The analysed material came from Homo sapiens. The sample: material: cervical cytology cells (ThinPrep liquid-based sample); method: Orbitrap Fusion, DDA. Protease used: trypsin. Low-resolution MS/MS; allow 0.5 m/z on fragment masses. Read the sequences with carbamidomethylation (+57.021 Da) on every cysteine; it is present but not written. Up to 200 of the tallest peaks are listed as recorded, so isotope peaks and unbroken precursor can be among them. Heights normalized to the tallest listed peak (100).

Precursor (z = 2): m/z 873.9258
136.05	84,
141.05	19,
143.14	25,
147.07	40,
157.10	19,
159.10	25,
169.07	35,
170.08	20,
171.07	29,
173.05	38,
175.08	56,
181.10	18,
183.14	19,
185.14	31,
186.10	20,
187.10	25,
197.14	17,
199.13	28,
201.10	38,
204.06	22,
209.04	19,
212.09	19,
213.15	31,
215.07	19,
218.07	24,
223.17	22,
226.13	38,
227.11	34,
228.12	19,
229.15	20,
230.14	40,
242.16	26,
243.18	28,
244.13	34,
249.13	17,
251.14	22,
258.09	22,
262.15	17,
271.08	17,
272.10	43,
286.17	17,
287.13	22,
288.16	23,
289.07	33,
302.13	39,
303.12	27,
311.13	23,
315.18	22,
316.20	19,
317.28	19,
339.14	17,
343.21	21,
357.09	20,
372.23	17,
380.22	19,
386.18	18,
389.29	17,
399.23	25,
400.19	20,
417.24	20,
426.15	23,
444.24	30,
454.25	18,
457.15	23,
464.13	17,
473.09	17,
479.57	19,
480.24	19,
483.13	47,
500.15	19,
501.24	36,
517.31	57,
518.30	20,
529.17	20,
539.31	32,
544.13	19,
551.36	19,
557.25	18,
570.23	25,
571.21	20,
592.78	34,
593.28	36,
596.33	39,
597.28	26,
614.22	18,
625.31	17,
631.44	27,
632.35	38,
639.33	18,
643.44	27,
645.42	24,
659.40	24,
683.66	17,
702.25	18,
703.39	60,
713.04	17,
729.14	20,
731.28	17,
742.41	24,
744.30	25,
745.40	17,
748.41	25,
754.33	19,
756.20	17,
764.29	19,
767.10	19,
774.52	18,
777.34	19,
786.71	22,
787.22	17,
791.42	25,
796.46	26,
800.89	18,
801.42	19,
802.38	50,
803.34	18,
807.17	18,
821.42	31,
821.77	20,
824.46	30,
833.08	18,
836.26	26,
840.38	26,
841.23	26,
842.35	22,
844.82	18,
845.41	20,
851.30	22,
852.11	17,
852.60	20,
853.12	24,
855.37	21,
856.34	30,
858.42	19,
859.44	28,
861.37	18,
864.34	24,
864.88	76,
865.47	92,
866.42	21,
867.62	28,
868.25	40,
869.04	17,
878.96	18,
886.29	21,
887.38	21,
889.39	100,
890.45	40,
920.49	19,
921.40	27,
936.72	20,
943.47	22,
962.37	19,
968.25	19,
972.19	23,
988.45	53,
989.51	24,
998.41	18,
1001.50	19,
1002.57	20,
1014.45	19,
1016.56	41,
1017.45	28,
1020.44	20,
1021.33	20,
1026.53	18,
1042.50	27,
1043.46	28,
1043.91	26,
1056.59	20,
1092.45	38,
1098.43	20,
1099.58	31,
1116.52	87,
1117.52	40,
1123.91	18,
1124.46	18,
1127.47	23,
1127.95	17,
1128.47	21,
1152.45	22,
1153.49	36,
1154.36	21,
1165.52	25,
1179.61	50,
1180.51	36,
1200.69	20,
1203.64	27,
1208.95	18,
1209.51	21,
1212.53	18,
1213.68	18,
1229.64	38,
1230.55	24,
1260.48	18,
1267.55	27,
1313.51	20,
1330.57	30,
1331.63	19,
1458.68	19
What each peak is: 175.08 (y1 +R), 303.12 (y2 +Q), 517.31 (y4 +AE[Methyl]), 632.35 (y5 +D), 703.39 (y6 +A), 802.38 (y7 +V), 889.39 (y8 +S), 988.45 (y9 +V), 1116.52 (y10 +Q), 1229.64 (y11 +L), 1330.57 (y12 +T), 1458.68 (y13 +Q), 289.07 (b2 +QC), 858.42 (b7), 157.10 (y1-18), 271.08 (b2-18), 500.15 (b4-18), 840.38 (b7-18), 731.28 (a6), 614.22 (b5-17 or y5-18), 864.88 (parent-18^2), 803.34 (y7 isotope), 890.45 (y8 isotope), 989.51 (y9 isotope), 1117.52 (y10 isotope), 1331.63 (y12 isotope)
Suggested sequence: QCQTLQVSVADAE[Methyl]QR
Confidence: probable
Could also be: none
PTMs: methylation on E13 | Chemical formula: C70H119N23O27S | Monoisotopic mass: 1745.8366 Da | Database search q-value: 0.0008 | Measured neutral mass: 1745.837 Da | Residues the ladder does not order: Q1-C2, A12-E13